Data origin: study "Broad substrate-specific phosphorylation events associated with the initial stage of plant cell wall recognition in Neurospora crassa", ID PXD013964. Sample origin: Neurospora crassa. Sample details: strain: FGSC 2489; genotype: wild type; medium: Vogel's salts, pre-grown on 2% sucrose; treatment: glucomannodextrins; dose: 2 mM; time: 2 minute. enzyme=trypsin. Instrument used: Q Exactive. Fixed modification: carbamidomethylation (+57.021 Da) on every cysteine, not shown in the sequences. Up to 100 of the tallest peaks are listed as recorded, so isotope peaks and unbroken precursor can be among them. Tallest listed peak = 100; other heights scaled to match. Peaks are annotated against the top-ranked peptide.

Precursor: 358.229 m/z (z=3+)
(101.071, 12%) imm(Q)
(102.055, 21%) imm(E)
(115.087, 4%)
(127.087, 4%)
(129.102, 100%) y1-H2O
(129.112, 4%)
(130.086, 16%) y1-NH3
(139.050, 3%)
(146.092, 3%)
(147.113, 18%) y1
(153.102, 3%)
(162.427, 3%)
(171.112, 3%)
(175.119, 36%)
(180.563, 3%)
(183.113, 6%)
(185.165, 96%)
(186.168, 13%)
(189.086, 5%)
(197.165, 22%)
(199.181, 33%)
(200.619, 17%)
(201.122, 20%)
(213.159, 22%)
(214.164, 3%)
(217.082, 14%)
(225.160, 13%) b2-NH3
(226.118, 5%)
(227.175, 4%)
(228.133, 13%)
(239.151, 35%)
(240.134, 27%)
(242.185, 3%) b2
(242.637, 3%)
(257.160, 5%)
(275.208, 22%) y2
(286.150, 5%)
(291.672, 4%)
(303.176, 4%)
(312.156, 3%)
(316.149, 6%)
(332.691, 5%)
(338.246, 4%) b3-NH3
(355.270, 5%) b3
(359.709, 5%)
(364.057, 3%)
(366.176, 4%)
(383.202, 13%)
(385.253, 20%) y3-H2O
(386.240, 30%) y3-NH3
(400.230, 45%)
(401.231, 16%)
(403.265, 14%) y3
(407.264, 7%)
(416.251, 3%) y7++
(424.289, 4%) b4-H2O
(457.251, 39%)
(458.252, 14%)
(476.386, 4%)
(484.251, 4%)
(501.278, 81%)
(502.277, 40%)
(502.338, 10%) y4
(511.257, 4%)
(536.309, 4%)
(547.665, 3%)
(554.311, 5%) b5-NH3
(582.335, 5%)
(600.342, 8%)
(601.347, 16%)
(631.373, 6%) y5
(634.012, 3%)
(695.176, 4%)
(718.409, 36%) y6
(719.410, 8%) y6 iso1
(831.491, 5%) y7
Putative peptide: KLLSEVQKK (99%)
Modifications: none; Chemical formula: C48H89N13O14; Bonds covered: 7 of 8; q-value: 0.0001; From protein: Curved DNA-binding protein (NCU00422, U9W548)